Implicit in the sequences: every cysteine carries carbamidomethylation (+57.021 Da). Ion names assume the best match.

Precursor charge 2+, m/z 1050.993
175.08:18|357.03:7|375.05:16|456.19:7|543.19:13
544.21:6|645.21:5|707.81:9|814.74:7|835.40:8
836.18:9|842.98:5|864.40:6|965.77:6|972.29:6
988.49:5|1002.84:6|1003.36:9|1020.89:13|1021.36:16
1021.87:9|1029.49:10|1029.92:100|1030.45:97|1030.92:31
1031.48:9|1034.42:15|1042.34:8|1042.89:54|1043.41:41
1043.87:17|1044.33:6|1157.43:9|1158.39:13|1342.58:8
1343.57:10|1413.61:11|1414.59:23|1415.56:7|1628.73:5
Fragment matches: y1 (175.08), b4-H2O (357.03), b4 (375.05), b5-H2O (456.19), y5 (543.19), y5 iso1 (544.21), y13(2+) (707.81), y15(2+) (814.74), y7 (835.40), b17-H2O(2+) (842.98), y16(2+) (864.40), y8 (972.29), prec-NH3(2+) (1042.89), y10 (1158.39), y12 (1343.57), y13 (1414.59), y13 iso1 (1415.56)
ID: SGTEVGRAGKGQ[+0.9840]HYEGSSHR (confidence 80%); else other (confidence 20%)

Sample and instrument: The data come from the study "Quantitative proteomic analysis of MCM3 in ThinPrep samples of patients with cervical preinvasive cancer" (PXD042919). Sample species: Homo sapiens. Conditions of this sample: material: cervical cytology cells (ThinPrep liquid-based sample); method: Orbitrap Fusion Lumos, DDA. The digestion used trypsin. Fragment masses are of low resolution, good to about 0.5 m/z.